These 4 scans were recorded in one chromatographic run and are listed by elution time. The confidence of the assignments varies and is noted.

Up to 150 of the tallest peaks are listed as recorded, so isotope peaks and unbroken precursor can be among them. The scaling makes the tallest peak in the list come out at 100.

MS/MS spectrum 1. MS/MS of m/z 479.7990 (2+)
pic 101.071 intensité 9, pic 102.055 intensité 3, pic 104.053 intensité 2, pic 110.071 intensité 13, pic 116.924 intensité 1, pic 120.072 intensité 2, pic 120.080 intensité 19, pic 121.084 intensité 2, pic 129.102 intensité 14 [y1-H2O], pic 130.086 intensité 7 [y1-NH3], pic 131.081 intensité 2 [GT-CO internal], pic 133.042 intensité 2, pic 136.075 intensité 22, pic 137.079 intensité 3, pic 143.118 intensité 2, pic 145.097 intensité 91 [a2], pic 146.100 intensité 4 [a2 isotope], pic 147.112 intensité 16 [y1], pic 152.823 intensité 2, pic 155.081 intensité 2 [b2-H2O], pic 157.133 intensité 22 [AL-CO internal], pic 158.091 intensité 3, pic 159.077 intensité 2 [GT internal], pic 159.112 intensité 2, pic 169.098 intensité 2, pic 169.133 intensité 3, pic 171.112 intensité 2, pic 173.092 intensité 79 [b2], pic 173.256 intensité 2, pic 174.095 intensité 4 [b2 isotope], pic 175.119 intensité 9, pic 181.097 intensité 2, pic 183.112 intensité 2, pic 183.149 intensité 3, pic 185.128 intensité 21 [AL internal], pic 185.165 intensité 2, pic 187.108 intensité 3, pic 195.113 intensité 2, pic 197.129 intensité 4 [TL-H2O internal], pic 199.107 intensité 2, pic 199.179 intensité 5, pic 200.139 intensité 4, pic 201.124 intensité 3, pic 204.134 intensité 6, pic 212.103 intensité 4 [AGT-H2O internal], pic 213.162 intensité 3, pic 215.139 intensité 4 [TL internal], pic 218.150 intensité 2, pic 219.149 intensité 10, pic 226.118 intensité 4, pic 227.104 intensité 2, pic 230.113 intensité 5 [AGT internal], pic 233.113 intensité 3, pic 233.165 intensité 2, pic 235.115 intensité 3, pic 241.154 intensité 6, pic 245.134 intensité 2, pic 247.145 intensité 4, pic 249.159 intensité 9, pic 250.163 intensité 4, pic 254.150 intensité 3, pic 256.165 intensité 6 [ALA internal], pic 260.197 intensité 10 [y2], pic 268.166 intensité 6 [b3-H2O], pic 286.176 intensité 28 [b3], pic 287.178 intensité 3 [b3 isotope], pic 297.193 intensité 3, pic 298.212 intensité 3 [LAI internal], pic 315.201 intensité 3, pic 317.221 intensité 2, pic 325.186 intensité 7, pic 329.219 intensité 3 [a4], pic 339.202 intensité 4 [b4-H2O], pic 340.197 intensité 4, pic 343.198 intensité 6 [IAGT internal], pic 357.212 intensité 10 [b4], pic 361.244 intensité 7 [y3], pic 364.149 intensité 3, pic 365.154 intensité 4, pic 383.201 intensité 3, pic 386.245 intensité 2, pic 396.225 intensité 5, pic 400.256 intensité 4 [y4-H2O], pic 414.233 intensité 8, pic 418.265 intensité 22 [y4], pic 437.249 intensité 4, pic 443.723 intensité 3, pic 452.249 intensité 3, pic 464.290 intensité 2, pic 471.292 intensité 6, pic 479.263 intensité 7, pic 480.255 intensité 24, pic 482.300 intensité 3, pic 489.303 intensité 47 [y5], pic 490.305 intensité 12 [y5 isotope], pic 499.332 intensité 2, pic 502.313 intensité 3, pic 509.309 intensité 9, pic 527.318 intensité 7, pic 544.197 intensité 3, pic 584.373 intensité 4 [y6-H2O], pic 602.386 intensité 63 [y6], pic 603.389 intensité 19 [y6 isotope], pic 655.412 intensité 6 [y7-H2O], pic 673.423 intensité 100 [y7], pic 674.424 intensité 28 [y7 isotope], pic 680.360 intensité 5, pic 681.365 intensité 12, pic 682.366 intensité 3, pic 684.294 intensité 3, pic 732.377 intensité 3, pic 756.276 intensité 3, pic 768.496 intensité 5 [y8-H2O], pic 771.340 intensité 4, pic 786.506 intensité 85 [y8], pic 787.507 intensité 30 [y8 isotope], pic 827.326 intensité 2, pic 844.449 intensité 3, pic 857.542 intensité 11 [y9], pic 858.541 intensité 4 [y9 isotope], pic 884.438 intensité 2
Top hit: TALAIAGTLK, probability 0.99
Error: -2.5 ppm; Protein: Aconitate hydratase, mitochondrial (ACO2, Q99798); Taxon: Homo sapiens

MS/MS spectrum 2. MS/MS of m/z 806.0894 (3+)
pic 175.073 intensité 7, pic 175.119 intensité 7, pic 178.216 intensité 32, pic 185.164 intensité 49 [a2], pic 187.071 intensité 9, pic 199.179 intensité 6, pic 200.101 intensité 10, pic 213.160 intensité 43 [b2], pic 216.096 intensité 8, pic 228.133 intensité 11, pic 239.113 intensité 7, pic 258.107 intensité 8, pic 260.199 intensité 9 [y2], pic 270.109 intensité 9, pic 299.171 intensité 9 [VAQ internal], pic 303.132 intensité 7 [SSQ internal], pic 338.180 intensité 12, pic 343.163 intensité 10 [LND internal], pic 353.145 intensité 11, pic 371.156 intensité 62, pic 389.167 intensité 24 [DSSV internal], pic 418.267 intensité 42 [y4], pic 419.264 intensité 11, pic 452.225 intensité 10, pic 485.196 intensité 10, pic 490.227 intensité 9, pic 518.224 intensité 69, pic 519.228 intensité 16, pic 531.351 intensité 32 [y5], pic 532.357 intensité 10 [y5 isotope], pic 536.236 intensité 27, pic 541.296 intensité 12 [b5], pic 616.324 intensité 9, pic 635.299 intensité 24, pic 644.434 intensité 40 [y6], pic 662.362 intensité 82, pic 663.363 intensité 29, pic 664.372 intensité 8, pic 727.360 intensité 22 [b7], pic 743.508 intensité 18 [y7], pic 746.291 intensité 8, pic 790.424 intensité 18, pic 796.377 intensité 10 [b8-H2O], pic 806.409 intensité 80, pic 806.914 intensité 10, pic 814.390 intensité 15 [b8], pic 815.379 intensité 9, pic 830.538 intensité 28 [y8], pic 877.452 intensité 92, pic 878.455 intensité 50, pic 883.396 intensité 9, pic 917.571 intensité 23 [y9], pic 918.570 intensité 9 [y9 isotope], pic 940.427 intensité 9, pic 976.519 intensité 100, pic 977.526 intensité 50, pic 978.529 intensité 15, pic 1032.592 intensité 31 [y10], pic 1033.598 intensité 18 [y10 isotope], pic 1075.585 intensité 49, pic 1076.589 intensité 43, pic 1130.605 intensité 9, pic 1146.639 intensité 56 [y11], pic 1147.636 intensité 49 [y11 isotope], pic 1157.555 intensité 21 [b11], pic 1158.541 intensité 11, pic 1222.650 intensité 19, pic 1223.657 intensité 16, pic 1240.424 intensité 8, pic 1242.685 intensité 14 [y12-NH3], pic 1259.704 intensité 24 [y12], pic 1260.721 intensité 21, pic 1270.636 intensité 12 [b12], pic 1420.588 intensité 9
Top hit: LVAQEGESSQQLNDSSVIISALK, probability 0.99
Error: -1.2 ppm; Protein: Prostaglandin E synthase 2 (PTGES2, Q9H7Z7); Taxon: Homo sapiens

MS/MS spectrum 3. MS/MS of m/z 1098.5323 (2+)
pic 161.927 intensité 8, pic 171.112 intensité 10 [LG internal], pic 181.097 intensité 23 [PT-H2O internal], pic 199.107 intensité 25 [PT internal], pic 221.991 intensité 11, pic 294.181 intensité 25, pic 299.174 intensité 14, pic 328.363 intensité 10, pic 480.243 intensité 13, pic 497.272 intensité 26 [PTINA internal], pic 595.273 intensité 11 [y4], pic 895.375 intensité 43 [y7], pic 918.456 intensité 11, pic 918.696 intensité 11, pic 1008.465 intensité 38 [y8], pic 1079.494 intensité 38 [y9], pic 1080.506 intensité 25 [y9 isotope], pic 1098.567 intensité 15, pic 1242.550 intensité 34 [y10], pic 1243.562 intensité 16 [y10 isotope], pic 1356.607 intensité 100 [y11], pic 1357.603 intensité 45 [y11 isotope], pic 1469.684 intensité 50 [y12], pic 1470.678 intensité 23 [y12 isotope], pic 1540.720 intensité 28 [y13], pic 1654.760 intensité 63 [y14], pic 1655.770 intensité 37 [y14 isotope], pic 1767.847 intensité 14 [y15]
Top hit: MVPTINAINYALGNEM[Oxidation]VC[Carbamidomethyl]R[Methyl], probability 0.45; MVPTINAINYALGNE[Methyl]M[Oxidation]VC[Carbamidomethyl]R, probability 0.45
The site of the modification is ambiguous.
Protein: RPE-retinal G protein-coupled receptor (RGR, P47804); Taxon: Homo sapiens

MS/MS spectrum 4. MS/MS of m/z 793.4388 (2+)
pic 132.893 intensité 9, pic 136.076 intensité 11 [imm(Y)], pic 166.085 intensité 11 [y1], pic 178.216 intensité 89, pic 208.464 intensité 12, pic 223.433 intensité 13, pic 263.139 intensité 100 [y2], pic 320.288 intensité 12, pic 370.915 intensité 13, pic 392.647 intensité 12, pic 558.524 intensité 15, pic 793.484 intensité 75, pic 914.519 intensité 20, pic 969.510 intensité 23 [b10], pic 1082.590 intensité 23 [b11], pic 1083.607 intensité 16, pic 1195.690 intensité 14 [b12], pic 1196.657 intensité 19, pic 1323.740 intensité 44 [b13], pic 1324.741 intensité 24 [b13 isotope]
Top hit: KGPNVVGPYGLLQPF, probability 0.90
Error: -2.1 ppm; Protein: NADH-ubiquinone oxidoreductase chain 1 (MT-ND1, P03886); Taxon: Homo sapiens

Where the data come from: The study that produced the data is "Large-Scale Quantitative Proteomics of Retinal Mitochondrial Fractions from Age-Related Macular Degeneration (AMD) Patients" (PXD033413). The sample under study is from Homo sapiens. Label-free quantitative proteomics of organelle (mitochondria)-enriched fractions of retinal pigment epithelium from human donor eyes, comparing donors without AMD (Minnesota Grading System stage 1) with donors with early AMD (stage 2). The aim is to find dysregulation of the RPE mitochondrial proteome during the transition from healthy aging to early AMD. Sample details: material: retinal pigment epithelium, organelle-enriched fraction; clinical group: early AMD (Minnesota Grading System stage 2). Digestion: trypsin. Mass spectrometer: Orbitrap Fusion Lumos.